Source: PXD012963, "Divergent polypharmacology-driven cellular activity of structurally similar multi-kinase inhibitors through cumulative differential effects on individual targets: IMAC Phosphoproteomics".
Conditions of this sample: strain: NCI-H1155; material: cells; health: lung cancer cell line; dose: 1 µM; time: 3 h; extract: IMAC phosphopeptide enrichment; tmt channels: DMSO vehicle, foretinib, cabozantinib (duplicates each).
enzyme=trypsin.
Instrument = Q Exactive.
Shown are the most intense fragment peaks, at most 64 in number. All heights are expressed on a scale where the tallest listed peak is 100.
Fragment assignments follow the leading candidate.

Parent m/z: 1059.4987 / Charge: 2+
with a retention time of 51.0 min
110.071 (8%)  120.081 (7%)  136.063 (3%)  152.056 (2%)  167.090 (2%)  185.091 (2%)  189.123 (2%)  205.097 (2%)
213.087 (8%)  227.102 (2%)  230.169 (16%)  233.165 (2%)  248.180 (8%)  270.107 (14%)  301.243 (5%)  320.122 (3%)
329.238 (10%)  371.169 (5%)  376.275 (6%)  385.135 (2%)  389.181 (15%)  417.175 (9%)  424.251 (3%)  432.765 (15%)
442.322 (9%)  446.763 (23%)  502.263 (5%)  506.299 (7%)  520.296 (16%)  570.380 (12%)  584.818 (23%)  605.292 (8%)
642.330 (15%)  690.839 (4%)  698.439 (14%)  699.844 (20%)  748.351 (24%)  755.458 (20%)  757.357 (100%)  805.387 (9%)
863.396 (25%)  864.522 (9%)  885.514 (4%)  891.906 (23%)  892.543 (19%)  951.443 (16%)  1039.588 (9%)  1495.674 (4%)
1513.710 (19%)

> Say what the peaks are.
{"b11++": 757.357, "b13++": 863.396, "b11-H2O++": 748.351, "b8++": 584.818, "b14++": 891.906, "b10++": 699.844, "b5": 755.458, "b11": 1513.710, "cleaved tag": 230.169, "b9++": 642.330, "b4": 698.439, "int PDG": 270.107, "b3": 570.380, "b1": 329.238, "b7": 1039.588, "b2": 442.322, "int PDGF": 417.175, "Imm-H": 110.071, "y6": 605.292, "int DP": 213.087, "Imm-F": 120.081, "a1": 301.243, "b10-H2O++": 690.839, "int DGF": 320.122, "int DPDG": 385.135, "int DP-CO": 185.091, "y2": 189.123, "int GF": 205.097}

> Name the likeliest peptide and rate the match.
[TMT6plex]-VLQQGHFEDDDPDGFLG (99%)

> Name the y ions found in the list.
y2 and y6.